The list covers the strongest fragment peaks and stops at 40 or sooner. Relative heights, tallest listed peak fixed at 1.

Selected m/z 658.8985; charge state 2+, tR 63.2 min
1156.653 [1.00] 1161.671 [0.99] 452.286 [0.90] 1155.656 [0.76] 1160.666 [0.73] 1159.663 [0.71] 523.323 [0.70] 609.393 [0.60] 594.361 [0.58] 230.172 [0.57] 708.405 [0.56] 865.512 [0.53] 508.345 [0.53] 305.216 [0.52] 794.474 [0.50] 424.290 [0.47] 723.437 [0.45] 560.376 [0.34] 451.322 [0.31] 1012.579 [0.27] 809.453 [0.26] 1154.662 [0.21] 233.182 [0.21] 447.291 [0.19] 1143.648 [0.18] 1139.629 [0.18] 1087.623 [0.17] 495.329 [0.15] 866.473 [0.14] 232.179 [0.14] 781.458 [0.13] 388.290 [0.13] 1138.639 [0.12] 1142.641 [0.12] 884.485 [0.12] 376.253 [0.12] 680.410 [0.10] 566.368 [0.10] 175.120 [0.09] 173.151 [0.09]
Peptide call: [TMTpro]-FAANTGK[TMTpro]
Conf.: secure, 99%
Modifications: a TMTpro tag on the N-terminus and a TMTpro tag on K7
Elemental formula: C47[13C]14H99N11[15N]4O16
Precursor neutral mass: 1315.782 Da
Peak labels:
m/z 305.216: tag ion
m/z 424.290: a(1)
m/z 451.322: y(1)
m/z 452.286: b(1)
m/z 495.329: a(2)
m/z 508.345: y(2)
m/z 523.323: b(2)
m/z 566.368: a(3)
m/z 594.361: b(3)
m/z 609.393: y(3)
m/z 680.410: a(4)
m/z 708.405: b(4)
m/z 723.437: y(4)
m/z 781.458: a(5)
m/z 794.474: y(5)
m/z 809.453: b(5)
m/z 865.512: y(6)
m/z 866.473: b(6)

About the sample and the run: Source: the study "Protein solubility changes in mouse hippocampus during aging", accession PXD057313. The biological source of the sample is Mus musculus. Sample conditions: run type: fraction series; material: hippocampus; fraction: 12. Proteins were subjected to digestion with trypsin. The instrument in this experiment was Orbitrap Exploris 480; ions were fragmented by HCD.